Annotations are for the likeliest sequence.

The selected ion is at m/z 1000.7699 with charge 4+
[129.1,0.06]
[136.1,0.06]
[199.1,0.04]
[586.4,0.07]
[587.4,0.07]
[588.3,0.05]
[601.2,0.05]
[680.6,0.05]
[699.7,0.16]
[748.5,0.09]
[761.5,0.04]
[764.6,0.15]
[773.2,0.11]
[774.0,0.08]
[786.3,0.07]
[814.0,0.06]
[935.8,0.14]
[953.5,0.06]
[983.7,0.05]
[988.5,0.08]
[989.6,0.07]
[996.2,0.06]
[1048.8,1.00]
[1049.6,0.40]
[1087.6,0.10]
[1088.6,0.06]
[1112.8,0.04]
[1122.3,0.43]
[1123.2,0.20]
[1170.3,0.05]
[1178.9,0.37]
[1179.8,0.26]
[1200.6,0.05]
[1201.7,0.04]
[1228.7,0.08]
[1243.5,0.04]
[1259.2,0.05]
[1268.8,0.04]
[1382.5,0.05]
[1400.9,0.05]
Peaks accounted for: y5 at 587.4, y11 at 1243.5, y18++ at 935.8, y20++ at 1048.8, y20+++ at 699.7, y21++ at 1122.3, y21+++ at 748.5, y22++ at 1178.9, y26++ at 1400.9, b7 at 761.5, b9 at 988.5, b11 at 1200.6, b14++ at 773.2, b14-H2O++ at 764.6, a6 at 586.4, y10 or b10 at 1087.6, b11 M+1 at 1201.7
Candidate sequences:
1) KEVLSGFQVVLEDTVLFPEGGGQPDDRGTINDISVLR, probability 90%
Modifications: none
Molecular formula: C176H283N47O59
Monoisotopic mass: 3999.0589 Da
Precursor mass error: -2.1 ppm
Explained intensity: 60%
Cleavages seen: 10 of 36
Protein match: Alanyl-tRNA editing protein Aarsd1 (AARSD1, Q9BTE6)
Protein positions: 35-71
Neutral mass: 3999.050 Da
Order not shown by the fragments: K1-F7, Q8-V9, V10-L11, E12-T14, P18-E19, G20-D26, R27-D32, I33-R37

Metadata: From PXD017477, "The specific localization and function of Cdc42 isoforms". Organism of origin: Homo sapiens. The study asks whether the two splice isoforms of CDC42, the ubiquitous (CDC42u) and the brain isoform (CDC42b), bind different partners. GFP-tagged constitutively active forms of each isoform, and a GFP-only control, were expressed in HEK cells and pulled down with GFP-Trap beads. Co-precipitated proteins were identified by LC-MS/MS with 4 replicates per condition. Sample conditions: strain: HEK; material: cell lysate; extract: GFP-Trap immunoprecipitation, on-bead trypsin/LysC digest; time: 2 days after transfection. The peptides come from proteins digested with trypsin. Data were collected with HCD fragmentation on Orbitrap Fusion. Low-resolution MS/MS; allow 0.5 m/z on fragment masses.